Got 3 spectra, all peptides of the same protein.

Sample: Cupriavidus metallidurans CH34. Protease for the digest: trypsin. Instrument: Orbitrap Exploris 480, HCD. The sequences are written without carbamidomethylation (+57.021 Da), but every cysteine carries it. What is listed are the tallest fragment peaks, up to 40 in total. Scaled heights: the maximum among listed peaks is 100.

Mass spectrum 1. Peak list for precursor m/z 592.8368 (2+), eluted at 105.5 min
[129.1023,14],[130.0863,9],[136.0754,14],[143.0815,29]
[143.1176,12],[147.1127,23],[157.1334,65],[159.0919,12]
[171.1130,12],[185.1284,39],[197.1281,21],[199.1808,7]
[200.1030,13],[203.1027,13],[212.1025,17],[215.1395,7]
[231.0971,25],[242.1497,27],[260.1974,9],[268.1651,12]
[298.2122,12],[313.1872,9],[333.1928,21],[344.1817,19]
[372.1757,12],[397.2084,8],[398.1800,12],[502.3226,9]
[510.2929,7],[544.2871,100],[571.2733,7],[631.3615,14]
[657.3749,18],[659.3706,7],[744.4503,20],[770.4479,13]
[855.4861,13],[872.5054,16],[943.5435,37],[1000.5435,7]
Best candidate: ALTELIPNWK (confidence 0.99)
Fragment assignments:
129.10: y_1-H2O
130.09: y_1-NH3
147.11: y_1
157.13: a_2
159.09: imm W
185.13: b_2
197.13: internal LT-H2O
203.10: internal TE-CO
212.10: internal PN
215.14: internal LT
231.10: internal TE
268.17: b_3-H2O
333.19: y_2
344.18: internal LTE
397.21: b_4-H2O
398.18: internal PNW
510.29: b_5-H2O
544.29: y_4
657.37: y_5
770.45: y_6
1000.54: y_8
Another precursor seems to contribute: AAVAQIEELLK/2 at m/z 592.85, with b_2 143.08, b_3 242.15, y_2 260.20, b_4 313.19, y_4 502.32, y_5 631.36, y_6 744.45, y_7 872.51, y_8 943.54

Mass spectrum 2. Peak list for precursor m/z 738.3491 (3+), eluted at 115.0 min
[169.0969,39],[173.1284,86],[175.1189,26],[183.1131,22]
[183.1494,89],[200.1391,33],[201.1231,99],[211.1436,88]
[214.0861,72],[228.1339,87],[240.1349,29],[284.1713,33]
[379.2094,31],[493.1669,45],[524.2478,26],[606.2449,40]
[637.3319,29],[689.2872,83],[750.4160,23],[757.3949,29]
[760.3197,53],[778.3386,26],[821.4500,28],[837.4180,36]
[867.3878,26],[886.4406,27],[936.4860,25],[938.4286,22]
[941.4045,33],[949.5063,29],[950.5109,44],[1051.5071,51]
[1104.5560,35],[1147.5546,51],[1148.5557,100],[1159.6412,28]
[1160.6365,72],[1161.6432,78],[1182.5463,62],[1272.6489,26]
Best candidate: [Gln->pyro-Glu]-QHDELTAYPAAFESSWLHK (confidence 0.99)
Fragment assignments:
240.13: internal PAA
284.17: y_2
379.21: y_6^2
493.17: b_4
606.24: b_5
689.29: b_6-H2O
757.39: y_6
760.32: b_7-H2O
778.34: b_7
886.44: y_7
941.40: b_8
1051.51: y_18^2
1104.56: y_9
1272.65: y_11

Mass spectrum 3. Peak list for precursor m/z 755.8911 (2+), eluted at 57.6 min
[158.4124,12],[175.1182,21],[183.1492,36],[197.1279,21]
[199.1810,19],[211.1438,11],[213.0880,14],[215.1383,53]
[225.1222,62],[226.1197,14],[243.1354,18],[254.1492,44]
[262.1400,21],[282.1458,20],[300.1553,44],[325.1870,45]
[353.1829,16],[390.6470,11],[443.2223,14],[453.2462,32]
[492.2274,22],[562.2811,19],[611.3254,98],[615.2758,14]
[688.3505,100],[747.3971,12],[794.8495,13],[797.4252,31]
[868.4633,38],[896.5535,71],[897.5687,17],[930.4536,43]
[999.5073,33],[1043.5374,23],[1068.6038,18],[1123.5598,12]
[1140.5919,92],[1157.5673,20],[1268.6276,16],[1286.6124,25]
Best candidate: ELGAPLNQPVTEDK (confidence 0.99)
Fragment assignments:
183.15: internal PL-CO
197.13: internal PV
211.14: internal PL
215.14: a_2
225.12: b_2-H2O
226.12: internal QP
243.14: b_2
262.14: y_2
282.15: b_3-H2O
300.16: b_3
325.19: internal PLN
353.18: b_4-H2O
453.25: internal PLNQ
492.23: y_4
562.28: y_10-NH3^2
688.35: y_6
930.45: y_8
1043.54: y_9
1123.56: y_10-NH3
1140.59: y_10

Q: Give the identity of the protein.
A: Electron transfer flavoprotein-ubiquinone oxidoreductase (etfD, Q1LP94).

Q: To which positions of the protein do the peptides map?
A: ALTELIPNWK (72-81), ELGAPLNQPVTEDK (82-95), QHDELTAYPAAFESSWLHK (371-389).

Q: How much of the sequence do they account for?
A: That is 43 of 561 residues, so 8%.